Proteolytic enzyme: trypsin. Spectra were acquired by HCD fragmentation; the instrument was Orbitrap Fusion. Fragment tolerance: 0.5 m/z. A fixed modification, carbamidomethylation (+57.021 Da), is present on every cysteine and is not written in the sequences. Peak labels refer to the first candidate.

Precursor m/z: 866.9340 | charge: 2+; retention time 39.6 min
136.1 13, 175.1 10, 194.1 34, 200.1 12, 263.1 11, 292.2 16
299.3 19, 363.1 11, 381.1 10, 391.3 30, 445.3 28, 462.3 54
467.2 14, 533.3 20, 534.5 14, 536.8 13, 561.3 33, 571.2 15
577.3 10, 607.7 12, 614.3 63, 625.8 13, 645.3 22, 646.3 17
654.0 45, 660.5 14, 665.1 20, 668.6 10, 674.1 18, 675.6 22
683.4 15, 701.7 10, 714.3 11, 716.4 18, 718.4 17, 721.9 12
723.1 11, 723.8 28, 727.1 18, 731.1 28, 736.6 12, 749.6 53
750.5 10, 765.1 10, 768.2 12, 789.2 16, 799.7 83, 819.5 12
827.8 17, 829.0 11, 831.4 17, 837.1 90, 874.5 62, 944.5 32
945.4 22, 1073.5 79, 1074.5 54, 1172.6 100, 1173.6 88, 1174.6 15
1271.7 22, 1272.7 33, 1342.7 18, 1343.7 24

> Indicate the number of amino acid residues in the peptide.
Residue count: 16.

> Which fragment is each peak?
136.1	immonium Y
175.1	y1
263.1	b2
299.3	y3-18
391.3	b3
445.3	y4 or b4-17
462.3	b4
533.3	a5
561.3	b5
645.3	y6
660.5	b6
716.4	y7
944.5	y9
945.4	y9 M+1
1073.5	y10
1074.5	y10 M+1
1172.6	y11
1173.6	y11 M+1
1271.7	y12
1342.7	y13

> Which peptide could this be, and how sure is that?
1) VYQAVVENNAAEQAAR [99%]

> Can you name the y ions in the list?
y1, y6, y7, y9, y10, y11, y12 and y13.

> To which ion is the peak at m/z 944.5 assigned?
Ion: y9. m/z: 944.5. Corresponds to the last 9 residues (NNAAEQAAR), charge 1+.

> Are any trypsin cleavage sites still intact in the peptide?
Count: 0.